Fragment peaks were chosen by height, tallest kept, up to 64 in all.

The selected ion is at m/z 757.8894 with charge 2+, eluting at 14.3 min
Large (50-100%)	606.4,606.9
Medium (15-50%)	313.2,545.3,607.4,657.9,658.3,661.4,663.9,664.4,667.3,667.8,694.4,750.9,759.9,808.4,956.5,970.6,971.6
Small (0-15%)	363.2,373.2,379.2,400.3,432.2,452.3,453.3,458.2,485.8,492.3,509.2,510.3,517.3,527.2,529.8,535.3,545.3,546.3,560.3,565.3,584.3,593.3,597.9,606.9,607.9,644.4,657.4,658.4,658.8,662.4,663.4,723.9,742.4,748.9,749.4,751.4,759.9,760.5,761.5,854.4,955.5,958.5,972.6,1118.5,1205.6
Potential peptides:
1) TSDPGSPLVTGIDQK - 0.99
Modified residues: none
Elemental formula: C64H107N17O25
Monoisotopic mass: 1513.7624 Da
Share of listed intensity explained: 35%
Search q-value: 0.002
Source protein: Monopolar spindle protein 2 (MPS2, P53159)
Location: 227-241
Organism: Saccharomyces cerevisiae
Order taken from the database: T1-S2, P4-G5, P7-L8, G11-K15
Assignments: 458.2 -> b5, 485.8 -> y9++, 517.3 -> a6, 527.2 -> b6-H2O, 545.3 -> b6, 560.3 -> y5, 606.4 -> y12++, 644.4 -> y6-NH3, 661.4 -> y6, 662.4 -> y6 iso1, 663.9 -> y13++, 742.4 -> y7-H2O, 748.9 -> prec-H2O++, 760.5 -> y7, 854.4 -> b9, 955.5 -> b10, 970.6 -> y9, 971.6 -> y9 iso1

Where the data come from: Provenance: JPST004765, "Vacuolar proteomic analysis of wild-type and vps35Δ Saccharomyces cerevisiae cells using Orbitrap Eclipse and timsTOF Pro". organism=Saccharomyces cerevisiae. The sample: strain: BY4741; material: isolated vacuoles; genotype: vps35 deletion; time: stationary phase. The peptides come from proteins digested with trypsin. The fragment scans are low resolution (about ±0.5 m/z).